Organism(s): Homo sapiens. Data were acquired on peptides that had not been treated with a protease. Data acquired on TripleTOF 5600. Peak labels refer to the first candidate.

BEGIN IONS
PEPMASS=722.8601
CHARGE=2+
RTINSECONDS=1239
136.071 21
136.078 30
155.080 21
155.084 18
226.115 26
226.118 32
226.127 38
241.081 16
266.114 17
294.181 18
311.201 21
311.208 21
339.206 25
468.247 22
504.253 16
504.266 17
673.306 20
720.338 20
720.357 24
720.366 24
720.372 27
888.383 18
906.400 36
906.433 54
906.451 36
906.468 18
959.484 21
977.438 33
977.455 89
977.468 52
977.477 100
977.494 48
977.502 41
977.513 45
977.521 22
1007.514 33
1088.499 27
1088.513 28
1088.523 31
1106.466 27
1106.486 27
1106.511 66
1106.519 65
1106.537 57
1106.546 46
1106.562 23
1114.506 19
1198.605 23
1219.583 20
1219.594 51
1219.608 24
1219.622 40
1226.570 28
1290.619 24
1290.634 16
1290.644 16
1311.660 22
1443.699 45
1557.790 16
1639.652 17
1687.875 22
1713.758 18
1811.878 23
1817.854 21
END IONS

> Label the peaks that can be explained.
* 155.080 = b_2
* 226.118 = b_3
* 311.208 = a_4
* 339.206 = b_4
* 468.247 = b_5
* 720.357 = y_6
* 906.433 = y_7
* 977.468 = y_8
* 1088.499 = y_9-H2O
* 1106.511 = y_9
* 1219.594 = y_10
* 1226.570 = b_11
* 1290.634 = y_11

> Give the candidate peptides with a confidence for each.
{"GPALEAWTDRELS": "99%"}

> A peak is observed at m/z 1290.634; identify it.
The peak at m/z 1290.634 is y_11: the last 11 residues (ALEAWTDRELS), charge 1+.

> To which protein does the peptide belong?
Xylosyltransferase 2 (XYLT2, Q9H1B5), residues 805 to 817.